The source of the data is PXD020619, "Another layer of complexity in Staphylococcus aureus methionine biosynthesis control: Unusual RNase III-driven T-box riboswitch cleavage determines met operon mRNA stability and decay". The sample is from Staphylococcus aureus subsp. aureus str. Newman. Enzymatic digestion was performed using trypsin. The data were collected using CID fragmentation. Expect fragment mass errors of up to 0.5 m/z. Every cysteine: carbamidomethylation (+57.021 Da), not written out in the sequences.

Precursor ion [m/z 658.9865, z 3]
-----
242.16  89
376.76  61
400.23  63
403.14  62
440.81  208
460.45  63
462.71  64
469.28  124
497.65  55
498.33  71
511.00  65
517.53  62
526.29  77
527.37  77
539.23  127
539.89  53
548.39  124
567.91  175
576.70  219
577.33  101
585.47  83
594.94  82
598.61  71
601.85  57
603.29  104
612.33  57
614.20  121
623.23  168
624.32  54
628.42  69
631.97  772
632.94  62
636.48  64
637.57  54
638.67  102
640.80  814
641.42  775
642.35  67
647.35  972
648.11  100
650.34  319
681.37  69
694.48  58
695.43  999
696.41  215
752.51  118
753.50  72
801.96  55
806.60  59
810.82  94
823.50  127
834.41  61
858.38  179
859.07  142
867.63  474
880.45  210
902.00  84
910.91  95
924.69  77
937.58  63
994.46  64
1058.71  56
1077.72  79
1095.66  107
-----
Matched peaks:
695.43	y6
647.35	y13^2
640.80	b14^2
631.97	b14-18^2
867.63	b18^2
576.70	b13^2
696.41	y6 13C
880.45	b9
440.81	b9^2
858.38	b18-18^2
567.91	b13-18^2
823.50	y7
548.39	y11^2
469.28	y4 or b10^2
752.51	b8
1095.66	y11
910.91	b19^2
242.16	y2
902.00	b19-18^2
526.29	b12^2
753.50	b8 13C
681.37	b7
994.46	b11
937.58	b10
376.76	b8^2
612.33	y12^2
801.96	b17-18^2
Sequence: GGGR(+10)PDMAQGGGTQPENISK(+8) (0.99)
Theoretical neutral mass: 1973.9344 Da
Error: +1.7 ppm
Share of listed intensity explained: 63%
Bonds covered: 10 of 19
Organism: Staphylococcus aureus
Measured neutral mass: 1973.938 Da